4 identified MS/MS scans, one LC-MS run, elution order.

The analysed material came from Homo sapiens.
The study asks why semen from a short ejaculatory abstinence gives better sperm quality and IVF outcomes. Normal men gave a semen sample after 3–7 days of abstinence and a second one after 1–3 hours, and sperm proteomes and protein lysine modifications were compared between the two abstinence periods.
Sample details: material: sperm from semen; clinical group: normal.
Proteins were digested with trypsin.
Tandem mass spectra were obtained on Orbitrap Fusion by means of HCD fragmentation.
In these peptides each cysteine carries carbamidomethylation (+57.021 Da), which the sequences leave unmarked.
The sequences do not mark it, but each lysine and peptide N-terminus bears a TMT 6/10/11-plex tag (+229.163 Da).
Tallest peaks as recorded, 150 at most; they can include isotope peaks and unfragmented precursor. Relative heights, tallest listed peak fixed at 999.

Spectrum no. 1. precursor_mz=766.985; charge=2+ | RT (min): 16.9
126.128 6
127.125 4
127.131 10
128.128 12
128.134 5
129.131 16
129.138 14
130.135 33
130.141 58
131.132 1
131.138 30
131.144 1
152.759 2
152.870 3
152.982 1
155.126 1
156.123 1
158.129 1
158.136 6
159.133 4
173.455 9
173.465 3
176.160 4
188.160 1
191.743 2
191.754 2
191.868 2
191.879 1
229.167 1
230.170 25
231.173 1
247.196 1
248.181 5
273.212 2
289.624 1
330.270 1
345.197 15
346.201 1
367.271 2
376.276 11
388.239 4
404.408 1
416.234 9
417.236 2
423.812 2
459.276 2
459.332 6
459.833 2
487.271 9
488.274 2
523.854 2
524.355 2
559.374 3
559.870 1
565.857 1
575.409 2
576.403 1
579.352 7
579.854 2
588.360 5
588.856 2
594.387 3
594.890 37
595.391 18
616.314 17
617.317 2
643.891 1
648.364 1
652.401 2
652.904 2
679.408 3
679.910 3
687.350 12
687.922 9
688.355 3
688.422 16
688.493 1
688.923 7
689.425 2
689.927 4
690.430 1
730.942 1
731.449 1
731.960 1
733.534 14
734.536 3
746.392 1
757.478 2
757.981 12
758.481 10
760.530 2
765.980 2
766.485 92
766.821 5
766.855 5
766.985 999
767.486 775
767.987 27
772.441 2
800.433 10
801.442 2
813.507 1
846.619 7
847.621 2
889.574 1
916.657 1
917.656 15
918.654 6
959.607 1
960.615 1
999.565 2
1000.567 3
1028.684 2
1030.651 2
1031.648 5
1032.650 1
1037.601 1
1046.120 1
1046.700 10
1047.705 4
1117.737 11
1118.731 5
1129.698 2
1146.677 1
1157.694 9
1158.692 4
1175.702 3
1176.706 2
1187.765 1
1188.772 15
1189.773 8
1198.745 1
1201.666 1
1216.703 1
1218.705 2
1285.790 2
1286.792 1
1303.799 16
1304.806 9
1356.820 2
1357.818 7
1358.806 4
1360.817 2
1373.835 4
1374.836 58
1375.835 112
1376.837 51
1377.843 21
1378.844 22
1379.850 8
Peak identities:
  376.276 y1 +K
  733.534 y2 +K
  846.619 y3 +I
  917.656 y4 +A
  459.332 y4²⁺
  1046.700 y5 +E
  523.854 y5²⁺
  1117.737 y6 +A
  559.374 y6²⁺
  1188.772 y7 +A
  594.890 y7²⁺
  345.197 b1 +D
  416.234 b2 +A
  487.271 b3 +A
  616.314 b4 +E
  687.350 b5 +A
  800.433 b6 +I
  1157.694 b7 +K
  579.352 b7²⁺
  1028.684 y5-H2O
  388.239 a2
  459.276 a3
  772.441 a6
  1129.698 a7
  757.981 precursor-H2O²⁺
  766.985 precursor²⁺
  230.170 cleaved tag
  126.128 tag reporter
  127.125 tag reporter
  127.131 tag reporter
  128.128 tag reporter
  128.134 tag reporter
  129.131 tag reporter
  129.138 tag reporter
  130.135 tag reporter
  130.141 tag reporter
  131.132 tag reporter
  131.138 tag reporter
  131.144 tag reporter
  231.173 cleaved tag 13C
  346.201 b1 13C
  417.236 b2 13C
  459.833 y4²⁺ 13C
  488.274 b3 13C
  524.355 y5²⁺ 13C
  579.854 b7²⁺ 13C
  595.391 y7²⁺ 13C
  617.317 b4 13C
  688.355 b5 13C
  734.536 y2 13C
  758.481 precursor-H2O²⁺ 13C
  767.486 precursor²⁺ 13C
  767.987 precursor²⁺ 13C2
  801.442 b6 13C
  847.621 y3 13C
  918.654 y4 13C
  1047.705 y5 13C
  1118.731 y6 13C
  1158.692 b7 13C
  1189.773 y7 13C
Shortlist:
1. DAAEAIKK - secure
Modifications: only the fixed ones | Explained intensity: 80% | Protein's organism: Homo sapiens | Order not fixed by the main ion series: none

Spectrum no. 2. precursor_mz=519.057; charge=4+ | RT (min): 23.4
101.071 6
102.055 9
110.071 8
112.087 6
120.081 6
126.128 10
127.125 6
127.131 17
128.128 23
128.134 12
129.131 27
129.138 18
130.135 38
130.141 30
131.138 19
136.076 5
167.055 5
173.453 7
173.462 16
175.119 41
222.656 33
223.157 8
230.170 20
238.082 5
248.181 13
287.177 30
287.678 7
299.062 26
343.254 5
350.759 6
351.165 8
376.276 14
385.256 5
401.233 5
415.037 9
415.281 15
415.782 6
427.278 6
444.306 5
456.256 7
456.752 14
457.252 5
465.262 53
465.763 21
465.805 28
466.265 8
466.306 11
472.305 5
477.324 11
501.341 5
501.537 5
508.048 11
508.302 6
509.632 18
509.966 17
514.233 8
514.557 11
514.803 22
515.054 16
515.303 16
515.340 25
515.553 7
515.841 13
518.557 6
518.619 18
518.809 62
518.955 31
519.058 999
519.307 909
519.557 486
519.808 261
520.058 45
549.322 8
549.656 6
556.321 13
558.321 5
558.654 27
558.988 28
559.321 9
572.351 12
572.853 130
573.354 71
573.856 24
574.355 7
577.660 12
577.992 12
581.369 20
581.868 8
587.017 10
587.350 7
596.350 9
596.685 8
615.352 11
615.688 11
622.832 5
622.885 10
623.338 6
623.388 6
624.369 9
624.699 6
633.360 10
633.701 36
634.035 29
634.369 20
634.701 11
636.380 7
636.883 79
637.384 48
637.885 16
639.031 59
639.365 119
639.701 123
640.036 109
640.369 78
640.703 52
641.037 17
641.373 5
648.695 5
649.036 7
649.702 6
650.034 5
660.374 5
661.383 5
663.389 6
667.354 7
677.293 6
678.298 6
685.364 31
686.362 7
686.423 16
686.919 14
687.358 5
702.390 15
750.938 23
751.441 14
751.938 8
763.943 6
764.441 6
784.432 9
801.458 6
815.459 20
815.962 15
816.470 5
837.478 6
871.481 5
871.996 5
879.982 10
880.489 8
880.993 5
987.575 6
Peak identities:
  175.119 y1 +R
  444.306 y3 +LR
  222.656 y3²⁺
  287.177 y4²⁺ +E
  702.390 y5 +E
  801.458 y6 +V
  401.233 y6²⁺
  465.262 y7²⁺ +Q
  622.832 y10²⁺ +TVD
  577.660 y12³⁺ +KE
  343.254 b1 +I
  350.759 b2²⁺ +K
  415.281 b3²⁺ +E
  465.805 b4²⁺ +T
  515.340 b5²⁺ +V
  572.853 b6²⁺ +D
  636.883 b7²⁺ +Q
  686.423 b8²⁺ +V
  750.938 b9²⁺ +E
  815.459 b10²⁺ +E
  871.996 b11²⁺ +L
  633.701 b12³⁺ +R
  427.278 y3-NH3
  556.321 y4-NH3
  685.364 y5-NH3
  784.432 y6-NH3
  456.256 y7-H2O²⁺
  456.752 y7-NH3²⁺
  514.557 precursor-H2O⁴⁺
  514.803 precursor-NH3⁴⁺
  519.058 precursor⁴⁺
  101.071 immonium Q
  102.055 immonium E
  112.087 immonium R-NH3
  230.170 cleaved tag
  126.128 tag reporter
  127.125 tag reporter
  127.131 tag reporter
  128.128 tag reporter
  128.134 tag reporter
  129.131 tag reporter
  129.138 tag reporter
  130.135 tag reporter
  130.141 tag reporter
  131.138 tag reporter
  223.157 y3²⁺ 13C
  287.678 y4²⁺ 13C
  415.782 b3²⁺ 13C
  457.252 y7-NH3²⁺ 13C
  465.763 y7²⁺ 13C
  466.265 y7²⁺ 13C2
  466.306 b4²⁺ 13C
  515.054 precursor-NH3⁴⁺ 13C
  515.303 precursor-NH3⁴⁺ 13C2
  515.553 precursor-NH3⁴⁺ 13C3
  515.841 b5²⁺ 13C
  519.307 precursor⁴⁺ 13C
  519.557 precursor⁴⁺ 13C2
  519.808 precursor⁴⁺ 13C3
  573.354 b6²⁺ 13C
  573.856 b6²⁺ 13C2
  574.355 b6²⁺ 13C3
  577.992 y12³⁺ 13C
  623.338 y10²⁺ 13C
  634.035 b12³⁺ 13C
  634.369 b12³⁺ 13C2
  634.701 b12³⁺ 13C3
  637.384 b7²⁺ 13C
  637.885 b7²⁺ 13C2
  686.362 y5-NH3 13C
  686.919 b8²⁺ 13C
  751.441 b9²⁺ 13C
  751.938 b9²⁺ 13C2
  815.962 b10²⁺ 13C
  816.470 b10²⁺ 13C2
Shortlist:
1. IKETVDQVEELRR - secure
Modifications: only the fixed ones | Explained intensity: 76% | Protein's organism: Homo sapiens | Order not fixed by the main ion series: none

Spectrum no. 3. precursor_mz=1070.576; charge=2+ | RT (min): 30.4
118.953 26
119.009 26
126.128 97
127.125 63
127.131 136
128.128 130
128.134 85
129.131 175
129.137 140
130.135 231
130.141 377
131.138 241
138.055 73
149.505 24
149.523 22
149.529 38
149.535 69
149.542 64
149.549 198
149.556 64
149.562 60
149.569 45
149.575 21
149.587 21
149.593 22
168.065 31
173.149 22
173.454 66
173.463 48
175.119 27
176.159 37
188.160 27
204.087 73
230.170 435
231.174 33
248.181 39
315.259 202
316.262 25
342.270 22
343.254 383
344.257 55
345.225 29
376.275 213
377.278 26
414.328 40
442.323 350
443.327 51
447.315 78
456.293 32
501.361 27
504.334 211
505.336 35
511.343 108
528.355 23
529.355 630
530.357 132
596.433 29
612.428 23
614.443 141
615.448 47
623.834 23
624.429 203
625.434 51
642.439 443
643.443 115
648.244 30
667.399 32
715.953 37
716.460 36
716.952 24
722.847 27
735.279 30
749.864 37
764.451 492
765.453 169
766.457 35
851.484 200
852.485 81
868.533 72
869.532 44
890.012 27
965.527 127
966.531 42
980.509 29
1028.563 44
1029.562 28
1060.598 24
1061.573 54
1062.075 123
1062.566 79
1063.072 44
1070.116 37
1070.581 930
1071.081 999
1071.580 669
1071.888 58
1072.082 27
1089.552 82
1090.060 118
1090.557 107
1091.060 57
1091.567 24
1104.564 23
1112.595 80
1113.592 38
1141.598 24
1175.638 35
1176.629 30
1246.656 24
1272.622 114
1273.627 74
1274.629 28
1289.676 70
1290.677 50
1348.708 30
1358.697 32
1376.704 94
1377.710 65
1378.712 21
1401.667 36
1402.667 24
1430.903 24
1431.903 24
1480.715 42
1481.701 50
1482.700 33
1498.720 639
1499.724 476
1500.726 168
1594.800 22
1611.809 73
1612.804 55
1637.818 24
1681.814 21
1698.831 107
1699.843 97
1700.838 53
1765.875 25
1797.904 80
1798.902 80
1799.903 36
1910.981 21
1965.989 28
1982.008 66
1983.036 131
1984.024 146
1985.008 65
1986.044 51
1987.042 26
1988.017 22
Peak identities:
  376.275 y1 +K
  447.315 y2 +A
  504.334 y3 +G
  667.399 y4 +Y
  764.451 y5 +P
  851.484 y6 +S
  965.527 y7 +N
  1112.595 y8 +F
  1272.622 y9 +C
  1401.667 y10 +E
  1498.720 y11 +P
  749.864 y11²⁺
  1611.809 y12 +L
  1698.831 y13 +S
  1797.904 y14 +V
  343.254 b1 +I
  442.323 b2 +V
  529.355 b3 +S
  642.439 b4 +L
  868.533 b6 +PE
  1028.563 b7 +C
  1175.638 b8 +F
  1289.676 b9 +N
  1376.704 b10 +S
  1480.715 y11-H2O
  1481.701 y11-NH3
  1681.814 y13-NH3
  511.343 b3-H2O
  624.429 b4-H2O
  1358.697 b10-H2O
  315.259 a1
  414.328 a2
  501.361 a3
  614.443 a4
  1348.708 a10
  1061.573 precursor-H2O²⁺
  1062.075 precursor-NH3²⁺
  1070.581 precursor²⁺
  648.244 internal-PECFN
  735.279 internal-PECFNS
  230.170 cleaved tag
  126.128 tag reporter
  127.125 tag reporter
  127.131 tag reporter
  128.128 tag reporter
  128.134 tag reporter
  129.131 tag reporter
  129.137 tag reporter
  130.135 tag reporter
  130.141 tag reporter
  131.138 tag reporter
  231.174 cleaved tag 13C
  316.262 a1 13C
  344.257 b1 13C
  377.278 y1 13C
  443.327 b2 13C
  505.336 y3 13C
  530.357 b3 13C
  615.448 a4 13C
  625.434 b4-H2O 13C
  643.443 b4 13C
  765.453 y5 13C
  766.457 y5 13C2
  852.485 y6 13C
  869.532 b6 13C
  966.531 y7 13C
  1029.562 b7 13C
  1071.081 precursor²⁺ 13C
  1071.580 precursor²⁺ 13C2
  1072.082 precursor²⁺ 13C3
  1113.592 y8 13C
  1273.627 y9 13C
  1274.629 y9 13C2
  1290.677 b9 13C
  1377.710 b10 13C
  1378.712 b10 13C2
  1402.667 y10 13C
  1482.700 y11-NH3 13C
  1499.724 y11 13C
  1500.726 y11 13C2
  1612.804 y12 13C
  1699.843 y13 13C
  1700.838 y13 13C2
  1798.902 y14 13C
  1799.903 y14 13C2
Shortlist:
1. IVSLPECFNSPYGAK - secure
Modifications: only the fixed ones | Explained intensity: 81% | Protein's organism: Homo sapiens | Order not fixed by the main ion series: none

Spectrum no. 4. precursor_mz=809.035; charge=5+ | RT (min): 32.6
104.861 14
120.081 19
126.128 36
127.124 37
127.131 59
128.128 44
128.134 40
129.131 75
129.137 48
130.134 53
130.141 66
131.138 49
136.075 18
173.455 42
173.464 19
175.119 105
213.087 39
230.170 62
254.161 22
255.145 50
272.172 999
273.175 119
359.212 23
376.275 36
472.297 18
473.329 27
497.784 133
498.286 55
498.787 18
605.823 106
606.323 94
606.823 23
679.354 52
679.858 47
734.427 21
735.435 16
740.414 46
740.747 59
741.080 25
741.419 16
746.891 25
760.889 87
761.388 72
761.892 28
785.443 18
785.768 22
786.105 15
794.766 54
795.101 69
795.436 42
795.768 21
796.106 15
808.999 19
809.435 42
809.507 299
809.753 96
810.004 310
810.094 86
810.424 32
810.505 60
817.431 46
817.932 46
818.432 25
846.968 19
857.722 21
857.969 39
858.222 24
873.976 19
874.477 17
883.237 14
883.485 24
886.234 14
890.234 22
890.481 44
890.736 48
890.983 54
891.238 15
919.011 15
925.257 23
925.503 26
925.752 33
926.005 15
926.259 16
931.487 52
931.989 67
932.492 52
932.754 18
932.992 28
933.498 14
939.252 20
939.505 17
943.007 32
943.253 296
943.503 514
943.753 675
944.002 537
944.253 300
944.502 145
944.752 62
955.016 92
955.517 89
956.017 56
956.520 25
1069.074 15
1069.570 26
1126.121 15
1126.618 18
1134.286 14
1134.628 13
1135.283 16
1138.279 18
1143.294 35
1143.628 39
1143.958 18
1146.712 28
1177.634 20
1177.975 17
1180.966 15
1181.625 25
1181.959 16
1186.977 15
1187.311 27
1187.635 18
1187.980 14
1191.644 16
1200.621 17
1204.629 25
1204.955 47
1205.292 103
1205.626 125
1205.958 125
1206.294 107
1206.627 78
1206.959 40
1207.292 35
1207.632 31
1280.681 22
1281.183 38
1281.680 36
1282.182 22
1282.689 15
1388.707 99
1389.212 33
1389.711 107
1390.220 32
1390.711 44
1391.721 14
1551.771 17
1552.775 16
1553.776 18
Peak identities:
  175.119 y1 +R
  272.172 y2 +P
  359.212 b1 +E
  497.784 b4²⁺ +KYD
  605.823 b6²⁺ +TD
  679.354 b7²⁺ +F
  760.889 b8²⁺ +Y
  817.431 b9²⁺ +I
  873.976 b10²⁺ +L
  931.487 b11²⁺ +D
  740.414 b12³⁺ +K
  1191.644 b13²⁺ +Y
  794.766 b13³⁺
  254.161 y2-H2O
  255.145 y2-NH3
  120.081 immonium F
  136.075 immonium Y
  230.170 cleaved tag
  126.128 tag reporter
  127.124 tag reporter
  127.131 tag reporter
  128.128 tag reporter
  128.134 tag reporter
  129.131 tag reporter
  129.137 tag reporter
  130.134 tag reporter
  130.141 tag reporter
  131.138 tag reporter
  273.175 y2 13C
  498.286 b4²⁺ 13C
  498.787 b4²⁺ 13C2
  606.323 b6²⁺ 13C
  606.823 b6²⁺ 13C2
  679.858 b7²⁺ 13C
  740.747 b12³⁺ 13C
  741.080 b12³⁺ 13C2
  741.419 b12³⁺ 13C3
  761.388 b8²⁺ 13C
  761.892 b8²⁺ 13C2
  795.101 b13³⁺ 13C
  795.436 b13³⁺ 13C2
  795.768 b13³⁺ 13C3
  817.932 b9²⁺ 13C
  818.432 b9²⁺ 13C2
  874.477 b10²⁺ 13C
  931.989 b11²⁺ 13C
  932.492 b11²⁺ 13C2
  932.992 b11²⁺ 13C3
Shortlist:
1. EKYDTDFYILDKYPLAVRPFYTMPDPR - secure
Modifications: only the fixed ones | Explained intensity: 35% | Protein's organism: Homo sapiens | Order not fixed by the main ion series: K2-D4, T5-D6, P14-D25